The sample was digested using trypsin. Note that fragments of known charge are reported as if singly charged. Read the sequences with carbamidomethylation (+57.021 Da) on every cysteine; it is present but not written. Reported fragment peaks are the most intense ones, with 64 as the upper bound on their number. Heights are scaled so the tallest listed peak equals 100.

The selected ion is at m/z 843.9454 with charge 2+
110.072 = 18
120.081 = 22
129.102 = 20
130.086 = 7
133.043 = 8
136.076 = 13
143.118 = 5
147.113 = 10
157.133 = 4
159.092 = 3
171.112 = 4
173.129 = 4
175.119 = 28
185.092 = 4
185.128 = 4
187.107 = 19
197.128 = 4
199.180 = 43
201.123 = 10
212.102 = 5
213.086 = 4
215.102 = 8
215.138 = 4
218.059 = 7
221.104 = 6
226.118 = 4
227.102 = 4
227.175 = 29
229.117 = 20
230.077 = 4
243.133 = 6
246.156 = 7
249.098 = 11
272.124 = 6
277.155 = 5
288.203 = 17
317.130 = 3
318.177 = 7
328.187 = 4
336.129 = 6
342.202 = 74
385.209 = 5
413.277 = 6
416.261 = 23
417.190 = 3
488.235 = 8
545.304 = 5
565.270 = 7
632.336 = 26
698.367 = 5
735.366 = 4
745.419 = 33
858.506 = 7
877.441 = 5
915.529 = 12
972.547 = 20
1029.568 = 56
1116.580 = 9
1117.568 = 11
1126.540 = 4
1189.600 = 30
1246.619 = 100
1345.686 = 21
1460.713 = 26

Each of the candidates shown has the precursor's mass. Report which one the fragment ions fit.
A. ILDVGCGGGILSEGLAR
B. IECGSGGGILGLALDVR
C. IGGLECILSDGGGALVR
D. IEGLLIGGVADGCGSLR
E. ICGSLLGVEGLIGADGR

A = ILDVGCGGGILSEGLAR.

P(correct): 99%
Labelled peaks: 1246.619: y13, 342.202: b3, 1029.568: y11, 199.180: a2, 745.419: y7, 1189.600: y12, 227.175: b2, 175.119: y1, 632.336: y6, 1460.713: y15, 416.261: y4, 1345.686: y14, 972.547: y10, 229.117: internal LD, 187.107: internal DV-CO, 915.529: y9, 201.123: internal LS, 133.043: imm C(cam), 215.102: internal DV, 246.156: y2, 858.506: y8, 218.059: internal GC, 272.124: internal DVG, 545.304: y5, 143.118: internal GI-CO, 385.209: internal LDVG, 185.128: internal LA, 171.112: internal GI, 157.133: internal LA-CO, 328.187: internal LDV, 173.129: internal LS-CO, 317.130: internal VGC